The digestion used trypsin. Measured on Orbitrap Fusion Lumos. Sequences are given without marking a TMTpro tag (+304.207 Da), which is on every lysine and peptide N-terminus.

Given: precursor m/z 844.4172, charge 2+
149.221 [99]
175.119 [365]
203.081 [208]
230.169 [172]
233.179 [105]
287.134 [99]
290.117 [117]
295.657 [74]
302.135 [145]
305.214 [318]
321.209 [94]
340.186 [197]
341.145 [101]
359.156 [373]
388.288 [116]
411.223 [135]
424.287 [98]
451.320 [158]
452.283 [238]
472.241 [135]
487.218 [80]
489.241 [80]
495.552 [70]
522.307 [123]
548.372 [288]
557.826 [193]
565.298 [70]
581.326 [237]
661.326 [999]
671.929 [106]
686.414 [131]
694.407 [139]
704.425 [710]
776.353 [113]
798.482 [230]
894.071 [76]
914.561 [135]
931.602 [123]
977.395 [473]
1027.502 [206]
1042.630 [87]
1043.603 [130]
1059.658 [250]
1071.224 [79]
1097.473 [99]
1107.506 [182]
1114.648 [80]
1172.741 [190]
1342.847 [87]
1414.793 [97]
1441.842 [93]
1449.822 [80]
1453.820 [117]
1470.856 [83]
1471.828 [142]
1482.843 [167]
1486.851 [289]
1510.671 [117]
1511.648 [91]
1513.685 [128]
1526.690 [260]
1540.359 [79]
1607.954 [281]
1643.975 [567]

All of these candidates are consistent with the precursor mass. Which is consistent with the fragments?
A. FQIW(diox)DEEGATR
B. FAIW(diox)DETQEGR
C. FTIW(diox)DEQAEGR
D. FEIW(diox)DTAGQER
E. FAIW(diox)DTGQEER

The answer is D, FEIW(diox)DTAGQER. Count of matched b and y ions: 3 for A, 4 for B, 3 for C, 9 for D and 3 for E.

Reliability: 90%
Assigned peaks:
* 175.119 = y1+
* 489.241 = y4+
* 661.326 = y6+
* 776.353 = y7+
* 1107.506 = y9+
* 452.283 = b1+
* 581.326 = b2+
* 694.407 = b3+
* 1027.502 = b5+
* 287.134 = y2-NH3+
* 977.395 = y8-NH3+
* 424.287 = a1+
* 305.214 = intact tag